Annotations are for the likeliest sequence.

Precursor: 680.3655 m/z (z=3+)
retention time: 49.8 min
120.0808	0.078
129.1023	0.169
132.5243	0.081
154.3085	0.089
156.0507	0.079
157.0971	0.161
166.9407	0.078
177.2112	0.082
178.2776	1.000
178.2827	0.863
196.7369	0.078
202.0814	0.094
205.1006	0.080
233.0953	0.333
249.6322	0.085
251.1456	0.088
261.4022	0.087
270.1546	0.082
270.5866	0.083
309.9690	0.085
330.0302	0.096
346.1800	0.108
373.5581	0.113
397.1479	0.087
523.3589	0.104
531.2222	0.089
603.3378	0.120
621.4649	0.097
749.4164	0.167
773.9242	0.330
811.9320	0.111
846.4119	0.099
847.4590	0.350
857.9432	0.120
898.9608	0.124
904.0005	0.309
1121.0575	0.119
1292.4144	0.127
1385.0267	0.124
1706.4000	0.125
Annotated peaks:
y16++ 847.46
b2 233.10
y15++ 773.92
y17++ 904.00
y1-H2O 129.10
b3 346.18
a2 205.10
imm. F 120.08
Candidate sequences: {"TMLFGPMKPVGLEHPVTGK": "60%"}

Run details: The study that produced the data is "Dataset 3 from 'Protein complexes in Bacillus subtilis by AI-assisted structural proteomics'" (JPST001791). organism=Bacillus subtilis subsp. subtilis str. 168. Recorded for this sample: strain: 168; material: cells, soluble proteome; treatment: in-cell crosslinking with DSSO; extract: crosslinked peptides enriched by cation exchange and size exclusion chromatography. Cleaved with trypsin. Instrument for these spectra: Orbitrap Fusion Lumos.